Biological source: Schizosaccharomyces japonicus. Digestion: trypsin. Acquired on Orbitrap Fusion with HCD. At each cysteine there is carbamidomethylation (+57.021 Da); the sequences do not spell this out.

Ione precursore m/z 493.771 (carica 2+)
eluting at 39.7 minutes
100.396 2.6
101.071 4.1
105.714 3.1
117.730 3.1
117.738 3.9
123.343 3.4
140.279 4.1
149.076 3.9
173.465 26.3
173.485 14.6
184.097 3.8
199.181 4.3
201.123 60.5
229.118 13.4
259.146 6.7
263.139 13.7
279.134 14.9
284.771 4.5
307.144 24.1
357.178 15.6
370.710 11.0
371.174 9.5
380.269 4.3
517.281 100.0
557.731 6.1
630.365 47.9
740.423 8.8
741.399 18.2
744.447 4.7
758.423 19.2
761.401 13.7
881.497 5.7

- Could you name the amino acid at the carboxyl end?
  K = lysine.

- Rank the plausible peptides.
  DIQLPLCK
Match probability: 0.95

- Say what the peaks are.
  y(4) at 517.281, a(2) at 201.123, y(5) at 630.365, y(2) at 307.144, y(6) at 758.423, y(6)-NH3 at 741.399, b(3) at 357.178, b(2) at 229.118, int PLC at 371.174, y(4)++ at 259.146, imm. Q at 101.071

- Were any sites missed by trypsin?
  There are none.

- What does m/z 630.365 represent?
  The ion y(5) gives the peak at m/z 630.365; it corresponds to the last 5 residues (LPLCK), charge 1+.

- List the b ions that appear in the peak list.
  b2 and b3.

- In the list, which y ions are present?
  y2, y4, y5 and y6.